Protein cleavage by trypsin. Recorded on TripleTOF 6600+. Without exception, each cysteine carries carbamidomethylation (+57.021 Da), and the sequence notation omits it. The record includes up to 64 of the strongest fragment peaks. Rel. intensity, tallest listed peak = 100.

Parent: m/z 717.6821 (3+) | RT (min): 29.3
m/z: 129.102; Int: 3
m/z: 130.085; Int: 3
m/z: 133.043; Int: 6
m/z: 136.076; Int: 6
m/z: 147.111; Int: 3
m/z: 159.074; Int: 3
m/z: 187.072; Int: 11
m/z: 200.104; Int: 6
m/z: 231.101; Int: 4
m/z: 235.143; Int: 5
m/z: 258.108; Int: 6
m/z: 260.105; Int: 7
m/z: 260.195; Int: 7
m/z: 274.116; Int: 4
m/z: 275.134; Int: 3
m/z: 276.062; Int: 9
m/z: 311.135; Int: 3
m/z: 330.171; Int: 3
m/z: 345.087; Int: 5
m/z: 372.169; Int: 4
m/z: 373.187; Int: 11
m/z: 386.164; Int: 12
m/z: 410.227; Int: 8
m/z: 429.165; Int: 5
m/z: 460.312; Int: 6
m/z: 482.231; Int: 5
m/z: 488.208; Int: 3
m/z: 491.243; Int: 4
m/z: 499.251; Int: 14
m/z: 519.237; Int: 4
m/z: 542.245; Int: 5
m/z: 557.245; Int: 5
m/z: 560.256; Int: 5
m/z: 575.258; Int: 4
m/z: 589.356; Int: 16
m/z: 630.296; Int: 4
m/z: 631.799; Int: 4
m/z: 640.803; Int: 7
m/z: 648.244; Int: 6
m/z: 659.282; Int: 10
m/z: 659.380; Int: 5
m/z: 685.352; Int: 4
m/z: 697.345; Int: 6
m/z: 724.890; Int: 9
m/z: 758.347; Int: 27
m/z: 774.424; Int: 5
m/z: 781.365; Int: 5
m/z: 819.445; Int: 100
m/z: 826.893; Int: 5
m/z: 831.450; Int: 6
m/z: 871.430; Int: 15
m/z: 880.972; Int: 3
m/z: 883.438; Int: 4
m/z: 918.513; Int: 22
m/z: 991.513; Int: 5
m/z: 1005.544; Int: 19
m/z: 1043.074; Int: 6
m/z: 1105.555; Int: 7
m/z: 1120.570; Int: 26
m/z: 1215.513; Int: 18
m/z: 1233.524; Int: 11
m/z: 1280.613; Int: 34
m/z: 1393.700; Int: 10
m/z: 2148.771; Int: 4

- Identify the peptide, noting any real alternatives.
  GEAQLCVLCDSVTEESIIK 99%

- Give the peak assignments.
  129.102 -> y1-H2O, 130.085 -> y1-NH3, 133.043 -> immonium C(cam), 147.111 -> y1, 159.074 -> a2, 187.072 -> b2, 200.104 -> internal AQ, 258.108 -> b3, 260.105 -> internal CV, 260.195 -> y2, 276.062 -> internal CD, 373.187 -> internal LCV, 386.164 -> b4, 410.227 -> y7++, 460.312 -> y4, 499.251 -> b5, 589.356 -> y5, 631.799 -> y11-H2O++, 640.803 -> y11++, 659.282 -> b6, 697.345 -> y12++, 758.347 -> b7, 819.445 -> y7, 826.893 -> y14++, 871.430 -> b8, 883.438 -> y15++, 918.513 -> y8, 1005.544 -> y9, 1120.570 -> y10, 1215.513 -> b11-H2O, 1233.524 -> b11, 1280.613 -> y11, 1393.700 -> y12

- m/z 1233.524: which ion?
  The peak at m/z 1233.524 is b11: the first 11 residues (GEAQLCVLCDS), charge 1+.

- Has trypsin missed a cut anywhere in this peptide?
  None.